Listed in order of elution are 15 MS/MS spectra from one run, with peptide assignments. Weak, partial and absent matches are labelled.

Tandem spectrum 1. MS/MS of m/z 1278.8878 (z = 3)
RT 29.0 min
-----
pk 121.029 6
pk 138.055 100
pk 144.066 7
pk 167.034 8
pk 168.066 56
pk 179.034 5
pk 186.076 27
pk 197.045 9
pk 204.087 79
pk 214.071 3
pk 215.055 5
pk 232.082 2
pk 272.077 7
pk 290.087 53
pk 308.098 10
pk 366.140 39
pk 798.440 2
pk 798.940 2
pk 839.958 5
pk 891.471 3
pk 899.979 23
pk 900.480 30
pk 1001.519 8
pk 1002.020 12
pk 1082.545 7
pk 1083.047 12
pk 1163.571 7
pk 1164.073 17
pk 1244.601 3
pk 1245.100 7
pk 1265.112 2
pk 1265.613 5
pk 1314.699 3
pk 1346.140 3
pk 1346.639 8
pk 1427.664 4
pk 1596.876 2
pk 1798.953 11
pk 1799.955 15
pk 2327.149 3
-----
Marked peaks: no assignments
Suggested sequence: unassigned

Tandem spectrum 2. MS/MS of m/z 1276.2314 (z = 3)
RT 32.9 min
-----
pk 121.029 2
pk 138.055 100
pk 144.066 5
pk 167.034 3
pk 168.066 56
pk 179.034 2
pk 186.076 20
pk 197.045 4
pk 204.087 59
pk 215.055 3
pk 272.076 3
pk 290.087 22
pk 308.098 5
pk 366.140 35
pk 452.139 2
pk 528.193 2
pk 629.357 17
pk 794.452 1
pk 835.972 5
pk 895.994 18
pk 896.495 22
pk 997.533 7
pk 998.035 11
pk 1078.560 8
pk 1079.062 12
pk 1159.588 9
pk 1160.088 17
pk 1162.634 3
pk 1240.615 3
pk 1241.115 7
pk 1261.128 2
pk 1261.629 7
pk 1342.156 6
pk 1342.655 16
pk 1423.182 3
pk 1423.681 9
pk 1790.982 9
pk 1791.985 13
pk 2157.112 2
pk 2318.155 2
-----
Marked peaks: no assignments
Suggested sequence: no confident match

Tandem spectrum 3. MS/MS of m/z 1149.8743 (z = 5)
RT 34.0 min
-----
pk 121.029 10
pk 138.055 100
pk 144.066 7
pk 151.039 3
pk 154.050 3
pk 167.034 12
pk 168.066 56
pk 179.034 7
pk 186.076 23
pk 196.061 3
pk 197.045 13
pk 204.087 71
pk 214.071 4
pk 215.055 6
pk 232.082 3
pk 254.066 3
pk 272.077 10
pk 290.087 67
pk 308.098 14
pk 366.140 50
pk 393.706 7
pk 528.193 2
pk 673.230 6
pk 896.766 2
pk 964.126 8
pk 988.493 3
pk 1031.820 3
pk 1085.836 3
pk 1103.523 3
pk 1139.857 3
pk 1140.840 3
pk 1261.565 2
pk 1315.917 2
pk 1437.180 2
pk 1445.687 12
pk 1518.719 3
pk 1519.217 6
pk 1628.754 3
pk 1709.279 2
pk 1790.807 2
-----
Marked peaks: no assignments
Suggested sequence: unknown

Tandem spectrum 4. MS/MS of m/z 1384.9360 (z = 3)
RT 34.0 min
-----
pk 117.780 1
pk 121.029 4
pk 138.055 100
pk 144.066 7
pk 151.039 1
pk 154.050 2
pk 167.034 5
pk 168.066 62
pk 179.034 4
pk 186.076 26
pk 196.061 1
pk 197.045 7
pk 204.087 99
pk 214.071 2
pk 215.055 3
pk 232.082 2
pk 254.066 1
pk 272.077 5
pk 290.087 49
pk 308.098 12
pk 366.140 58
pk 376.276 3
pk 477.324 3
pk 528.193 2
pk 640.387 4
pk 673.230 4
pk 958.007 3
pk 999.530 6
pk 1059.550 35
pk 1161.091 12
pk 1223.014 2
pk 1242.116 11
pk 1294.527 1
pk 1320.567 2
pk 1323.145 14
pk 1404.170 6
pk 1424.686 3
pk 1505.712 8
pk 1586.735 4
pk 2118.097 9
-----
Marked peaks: no assignments
Suggested sequence: none found

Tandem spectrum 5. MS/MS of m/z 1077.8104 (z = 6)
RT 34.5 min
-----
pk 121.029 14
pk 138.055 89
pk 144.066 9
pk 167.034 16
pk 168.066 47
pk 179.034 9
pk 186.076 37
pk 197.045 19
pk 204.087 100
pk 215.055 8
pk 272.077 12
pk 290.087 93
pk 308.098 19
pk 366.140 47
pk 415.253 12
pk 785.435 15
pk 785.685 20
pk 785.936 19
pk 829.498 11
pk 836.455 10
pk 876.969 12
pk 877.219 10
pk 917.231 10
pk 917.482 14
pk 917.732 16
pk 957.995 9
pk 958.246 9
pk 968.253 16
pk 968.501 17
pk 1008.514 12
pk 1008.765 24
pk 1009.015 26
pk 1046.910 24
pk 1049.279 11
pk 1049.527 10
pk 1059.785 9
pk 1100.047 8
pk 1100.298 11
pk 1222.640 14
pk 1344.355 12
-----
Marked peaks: no assignments
Suggested sequence: unidentified

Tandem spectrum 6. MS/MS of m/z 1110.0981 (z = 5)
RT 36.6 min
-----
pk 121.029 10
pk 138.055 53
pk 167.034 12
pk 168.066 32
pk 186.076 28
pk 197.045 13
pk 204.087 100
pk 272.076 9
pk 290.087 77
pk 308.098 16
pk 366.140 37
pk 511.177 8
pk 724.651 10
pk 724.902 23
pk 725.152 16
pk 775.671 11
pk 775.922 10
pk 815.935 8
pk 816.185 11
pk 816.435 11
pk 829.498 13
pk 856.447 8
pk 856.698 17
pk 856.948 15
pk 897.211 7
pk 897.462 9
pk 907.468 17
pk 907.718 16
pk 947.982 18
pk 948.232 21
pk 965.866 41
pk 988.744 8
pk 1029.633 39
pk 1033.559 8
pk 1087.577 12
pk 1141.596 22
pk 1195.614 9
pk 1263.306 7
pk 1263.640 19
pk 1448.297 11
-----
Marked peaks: no assignments
Suggested sequence: none found

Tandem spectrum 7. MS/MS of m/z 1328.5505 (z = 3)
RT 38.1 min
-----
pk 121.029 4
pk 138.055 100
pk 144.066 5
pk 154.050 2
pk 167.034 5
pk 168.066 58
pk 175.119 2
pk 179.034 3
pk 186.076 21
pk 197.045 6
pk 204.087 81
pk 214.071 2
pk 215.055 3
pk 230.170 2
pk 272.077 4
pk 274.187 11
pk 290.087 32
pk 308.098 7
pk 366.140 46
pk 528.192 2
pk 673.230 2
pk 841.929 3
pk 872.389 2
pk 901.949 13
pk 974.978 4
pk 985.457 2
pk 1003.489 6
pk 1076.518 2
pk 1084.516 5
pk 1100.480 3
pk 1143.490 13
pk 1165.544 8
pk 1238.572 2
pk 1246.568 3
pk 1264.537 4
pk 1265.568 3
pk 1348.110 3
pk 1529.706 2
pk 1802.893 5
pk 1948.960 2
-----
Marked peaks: y1 175.119 | y2 274.187 | ox HexNAc fragment 138.055 | ox HexNAc fragment 144.066 | ox HexNAc-2H2O 168.066 | ox HexNAc-H2O 186.076 | ox HexNAc 204.087 | ox NeuGc-H2O 290.087 | ox NeuGc 308.098 | ox HexHexNAc 366.140 | ox Hex2HexNAc 528.192 | Y1²⁺ 901.949 | Y1+Fuc²⁺ 974.978 | Y2²⁺ 1003.489 | Y2+Fuc²⁺ 1076.518 | Y3²⁺ 1084.516 | Y4²⁺ 1165.544 | Y5²⁺ 1246.568 | Y1 1802.893 | Y1+Fuc 1948.960 | intact tag 230.170
Suggested sequence: [+229.1629]-GHFYYN[+2382.8202]ISDVR as its M+1 isotope [highly likely]

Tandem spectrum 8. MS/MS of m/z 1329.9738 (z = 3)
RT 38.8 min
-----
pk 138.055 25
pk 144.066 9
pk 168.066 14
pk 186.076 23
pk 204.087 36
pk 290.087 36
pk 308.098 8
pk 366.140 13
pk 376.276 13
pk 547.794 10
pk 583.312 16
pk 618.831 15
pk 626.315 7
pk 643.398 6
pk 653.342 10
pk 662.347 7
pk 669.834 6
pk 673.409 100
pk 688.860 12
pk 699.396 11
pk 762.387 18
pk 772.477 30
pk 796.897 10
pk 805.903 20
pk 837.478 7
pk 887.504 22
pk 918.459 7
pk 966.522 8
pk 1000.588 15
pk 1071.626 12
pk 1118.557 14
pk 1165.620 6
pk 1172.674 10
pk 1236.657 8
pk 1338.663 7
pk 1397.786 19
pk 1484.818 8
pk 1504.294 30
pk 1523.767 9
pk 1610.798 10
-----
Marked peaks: no assignments
Suggested sequence: unassigned

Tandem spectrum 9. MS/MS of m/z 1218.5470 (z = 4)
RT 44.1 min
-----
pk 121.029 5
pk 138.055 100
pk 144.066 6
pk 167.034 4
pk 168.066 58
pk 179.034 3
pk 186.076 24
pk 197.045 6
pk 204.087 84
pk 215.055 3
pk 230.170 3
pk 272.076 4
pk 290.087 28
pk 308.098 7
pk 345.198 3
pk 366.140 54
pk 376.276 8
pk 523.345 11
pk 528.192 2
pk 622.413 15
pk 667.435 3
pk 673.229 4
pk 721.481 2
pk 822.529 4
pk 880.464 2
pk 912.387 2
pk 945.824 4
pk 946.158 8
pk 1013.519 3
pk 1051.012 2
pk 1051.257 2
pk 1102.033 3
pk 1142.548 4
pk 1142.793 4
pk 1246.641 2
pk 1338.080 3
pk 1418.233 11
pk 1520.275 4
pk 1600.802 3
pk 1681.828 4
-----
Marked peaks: y1 376.276 | y2 523.345 | y3 622.413 | y4 721.481 | y5 822.529 | b1 345.198 | ox HexNAc fragment 138.055 | ox HexNAc fragment 144.066 | ox HexNAc-2H2O 168.066 | ox HexNAc-H2O 186.076 | ox HexNAc 204.087 | ox NeuGc-H2O 290.087 | ox NeuGc 308.098 | ox HexHexNAc 366.140 | ox Hex2HexNAc 528.192 | Y1³⁺ 945.824 | Y2³⁺ 1013.519 | Y1²⁺ 1418.233 | Y3²⁺ 1600.802 | Y4²⁺ 1681.828 | intact tag 230.170 | Y1³⁺ M+1 946.158
Suggested sequence: [+229.1629]-DYRPSAGN[+2236.7623]NSLYQDTVVFK[+229.1629] as its M+2 isotope [highly likely]

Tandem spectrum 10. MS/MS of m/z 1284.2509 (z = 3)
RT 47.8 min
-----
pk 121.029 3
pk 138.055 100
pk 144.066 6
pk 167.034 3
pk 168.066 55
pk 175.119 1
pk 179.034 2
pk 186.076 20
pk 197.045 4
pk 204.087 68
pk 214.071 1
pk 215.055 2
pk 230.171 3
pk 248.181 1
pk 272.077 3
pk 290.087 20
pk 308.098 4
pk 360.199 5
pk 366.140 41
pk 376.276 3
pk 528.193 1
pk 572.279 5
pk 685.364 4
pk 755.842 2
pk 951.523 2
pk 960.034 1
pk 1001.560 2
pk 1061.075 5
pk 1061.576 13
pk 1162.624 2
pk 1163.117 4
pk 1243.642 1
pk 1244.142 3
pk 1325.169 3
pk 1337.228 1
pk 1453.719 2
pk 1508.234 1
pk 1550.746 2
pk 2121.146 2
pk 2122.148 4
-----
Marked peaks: y1 175.119 | y3 360.199 | y5 572.279 | y6 685.364 | ox HexNAc fragment 138.055 | ox HexNAc fragment 144.066 | ox HexNAc-2H2O 168.066 | ox HexNAc-H2O 186.076 | ox HexNAc 204.087 | ox HexHexNAc 366.140 | ox Hex2HexNAc 528.193 | Y1²⁺ 1061.075 | Y2²⁺ 1162.624 | Y3²⁺ 1243.642 | Y1 2121.146 | intact tag 230.171 | Y1²⁺ M+1 1061.576 | Y2²⁺ M+1 1163.117 | Y3²⁺ M+1 1244.142
Suggested sequence: [+229.1629]-YTGNASALLILPDQGR, glycosylated (about 1931 Da of glycan, composition uncertain), taking the precursor as the M+2 isotope peak [highly likely]

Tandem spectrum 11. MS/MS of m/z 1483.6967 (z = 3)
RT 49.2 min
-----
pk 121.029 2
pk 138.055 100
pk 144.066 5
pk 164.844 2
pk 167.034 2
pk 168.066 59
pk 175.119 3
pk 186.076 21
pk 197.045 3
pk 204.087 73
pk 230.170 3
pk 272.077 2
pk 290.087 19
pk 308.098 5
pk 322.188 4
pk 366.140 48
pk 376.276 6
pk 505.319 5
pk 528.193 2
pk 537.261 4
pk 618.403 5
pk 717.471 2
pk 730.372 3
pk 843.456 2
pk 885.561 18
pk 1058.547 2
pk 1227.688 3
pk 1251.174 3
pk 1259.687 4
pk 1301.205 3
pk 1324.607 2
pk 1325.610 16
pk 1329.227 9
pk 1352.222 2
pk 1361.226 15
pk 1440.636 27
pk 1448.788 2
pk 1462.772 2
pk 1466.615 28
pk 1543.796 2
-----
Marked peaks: no assignments
Suggested sequence: no reliable match

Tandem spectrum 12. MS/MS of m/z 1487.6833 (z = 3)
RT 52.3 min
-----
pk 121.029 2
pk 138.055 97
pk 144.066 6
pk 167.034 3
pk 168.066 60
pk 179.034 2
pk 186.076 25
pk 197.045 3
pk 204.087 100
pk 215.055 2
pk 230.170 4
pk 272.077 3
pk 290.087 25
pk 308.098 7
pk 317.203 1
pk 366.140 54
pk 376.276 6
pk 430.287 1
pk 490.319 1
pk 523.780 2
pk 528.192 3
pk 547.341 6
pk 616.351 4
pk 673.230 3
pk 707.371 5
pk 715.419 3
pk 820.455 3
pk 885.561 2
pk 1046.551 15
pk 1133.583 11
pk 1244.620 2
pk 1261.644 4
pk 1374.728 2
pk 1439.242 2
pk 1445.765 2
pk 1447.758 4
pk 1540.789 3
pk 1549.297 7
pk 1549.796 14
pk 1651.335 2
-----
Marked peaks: y1 376.276 | y2 490.319 | y3 547.341 | y4 707.371 | y5 820.455 | y7 1046.551 | y7²⁺ 523.780 | y8 1133.583 | y9 1261.644 | y10 1374.728 | y11 1445.765 | b1 317.203 | b2 430.287 | b4 616.351 | b5 715.419 | y9-NH3 1244.620 | ox HexNAc fragment 138.055 | ox HexNAc fragment 144.066 | ox HexNAc-2H2O 168.066 | ox HexNAc-H2O 186.076 | ox HexNAc 204.087 | ox NeuGc-H2O 290.087 | ox NeuGc 308.098 | ox HexHexNAc 366.140 | ox Hex2HexNAc 528.192 | Y0²⁺ 1447.758 | Y1²⁺ 1549.297 | intact tag 230.170 | Y1²⁺ M+1 1549.796
Suggested sequence: [+229.1629]-SLGEVN[+1564.5397]FTATAEALQSPELC[+57.0215]GNK[+229.1629] as its M+2 isotope [highly likely]

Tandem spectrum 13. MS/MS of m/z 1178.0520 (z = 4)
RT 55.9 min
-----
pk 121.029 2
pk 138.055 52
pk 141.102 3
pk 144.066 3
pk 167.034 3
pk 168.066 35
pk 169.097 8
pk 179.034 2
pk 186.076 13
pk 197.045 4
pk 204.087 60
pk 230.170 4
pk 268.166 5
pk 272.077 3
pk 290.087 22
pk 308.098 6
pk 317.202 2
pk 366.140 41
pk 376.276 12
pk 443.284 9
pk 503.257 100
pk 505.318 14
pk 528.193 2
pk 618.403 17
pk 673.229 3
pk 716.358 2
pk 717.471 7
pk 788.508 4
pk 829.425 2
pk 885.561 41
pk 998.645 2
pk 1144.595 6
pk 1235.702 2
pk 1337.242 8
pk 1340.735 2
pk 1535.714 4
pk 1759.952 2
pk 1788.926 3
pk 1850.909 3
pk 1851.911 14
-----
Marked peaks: y1 376.276 | y2 505.318 | y3 618.403 | y4 717.471 | y5 788.508 | y6 885.561 | y6²⁺ 443.284 | y7 998.645 | b4 716.358 | ox HexNAc fragment 138.055 | ox HexNAc fragment 144.066 | ox HexNAc-2H2O 168.066 | ox HexNAc-H2O 186.076 | ox HexNAc 204.087 | ox NeuGc-H2O 290.087 | ox NeuGc 308.098 | ox HexHexNAc 366.140 | ox Hex2HexNAc 528.193 | Y0²⁺ 1235.702 | Y1²⁺ 1337.242 | int. PA-CO 141.102 | int. PA 169.097 | int. PAV 268.166 | intact tag 230.170
Suggested sequence: [+229.1629]-FHSDLN[+2236.7623]ISESLIPAVIEK[+229.1629] as its M+2 isotope [highly likely]

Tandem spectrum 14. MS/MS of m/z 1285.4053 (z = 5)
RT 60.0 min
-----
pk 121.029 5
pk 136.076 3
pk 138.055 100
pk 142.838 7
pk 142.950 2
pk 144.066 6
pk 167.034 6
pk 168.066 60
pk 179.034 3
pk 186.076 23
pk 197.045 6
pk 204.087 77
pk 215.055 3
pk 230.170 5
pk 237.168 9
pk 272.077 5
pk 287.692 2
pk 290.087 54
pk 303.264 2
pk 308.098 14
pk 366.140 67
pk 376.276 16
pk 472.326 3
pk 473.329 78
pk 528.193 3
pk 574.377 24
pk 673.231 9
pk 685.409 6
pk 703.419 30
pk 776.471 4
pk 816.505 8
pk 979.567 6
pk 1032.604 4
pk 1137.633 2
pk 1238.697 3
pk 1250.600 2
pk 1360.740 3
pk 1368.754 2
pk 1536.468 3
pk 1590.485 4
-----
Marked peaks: no assignments
Suggested sequence: not identified

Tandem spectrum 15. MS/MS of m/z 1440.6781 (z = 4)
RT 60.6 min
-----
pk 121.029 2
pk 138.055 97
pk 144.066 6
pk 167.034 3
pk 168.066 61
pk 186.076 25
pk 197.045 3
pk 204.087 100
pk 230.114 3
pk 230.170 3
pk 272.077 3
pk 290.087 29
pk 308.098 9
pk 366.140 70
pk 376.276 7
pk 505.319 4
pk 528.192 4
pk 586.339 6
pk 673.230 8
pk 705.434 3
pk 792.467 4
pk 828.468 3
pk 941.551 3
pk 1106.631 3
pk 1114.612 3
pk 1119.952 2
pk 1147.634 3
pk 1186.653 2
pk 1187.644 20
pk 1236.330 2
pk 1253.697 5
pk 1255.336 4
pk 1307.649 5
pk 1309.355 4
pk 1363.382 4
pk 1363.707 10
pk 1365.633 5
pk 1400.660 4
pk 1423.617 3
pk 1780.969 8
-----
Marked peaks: no assignments
Suggested sequence: unknown

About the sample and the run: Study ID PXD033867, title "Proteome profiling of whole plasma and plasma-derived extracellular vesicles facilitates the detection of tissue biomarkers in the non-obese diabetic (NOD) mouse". Sample source (organism): Mus musculus. Plasma depleted of albumin, transferrin and IgG, TMT 10-plex labelled, peptides fractionated by HiRIEF (IPG 3-10), then LC-MS/MS on Q Exactive HF. Recorded for this sample: strain: NOD; fraction: HiRIEF fraction 01. Digestion protease: trypsin. Spectra were recorded on Q Exactive HF using HCD fragmentation.